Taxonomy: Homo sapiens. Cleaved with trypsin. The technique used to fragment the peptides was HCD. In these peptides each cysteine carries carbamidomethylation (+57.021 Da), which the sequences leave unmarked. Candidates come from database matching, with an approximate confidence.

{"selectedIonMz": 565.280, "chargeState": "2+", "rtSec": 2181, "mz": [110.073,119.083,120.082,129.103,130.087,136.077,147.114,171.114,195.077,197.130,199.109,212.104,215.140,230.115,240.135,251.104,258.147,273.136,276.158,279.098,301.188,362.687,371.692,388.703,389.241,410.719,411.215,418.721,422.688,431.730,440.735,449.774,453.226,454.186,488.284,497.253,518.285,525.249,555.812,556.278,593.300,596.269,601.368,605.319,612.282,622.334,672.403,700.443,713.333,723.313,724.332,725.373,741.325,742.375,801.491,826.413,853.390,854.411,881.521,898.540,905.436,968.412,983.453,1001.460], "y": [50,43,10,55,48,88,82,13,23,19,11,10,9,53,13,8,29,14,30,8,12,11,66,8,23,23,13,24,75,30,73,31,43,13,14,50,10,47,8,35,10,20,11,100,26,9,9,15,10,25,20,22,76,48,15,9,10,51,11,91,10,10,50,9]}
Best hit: (-17.03)-QIYHSELEK
Probability: 99%
Competing matches: n/a
Chemical formula: C51H76N12O17
Theoretical neutral mass: 1128.5451 Da
Share of listed intensity explained: 58%
From protein: Pre-B-cell leukemia transcription factor 4 (PBX4, Q9BYU1)
Residues: 136-144
Residues whose order the peaks leave open: Q1-I2
Peak labels:
605.319 y5
136.077 imm(Y)
147.114 y1
741.325 b6
371.692 y6(2+)
129.103 y1-H2O
854.411 b7
497.253 a4
983.453 b8
110.073 imm(H)
130.087 y1-NH3
742.375 y6
525.249 b4
453.226 y7(2+)
556.278 prec-H2O(2+)
276.158 y2
258.147 y2-H2O
612.282 b5
723.313 b6-H2O
389.241 y3
197.130 a2
362.687 y6-H2O(2+)
518.285 y4
713.333 a6
905.436 y7
826.413 a7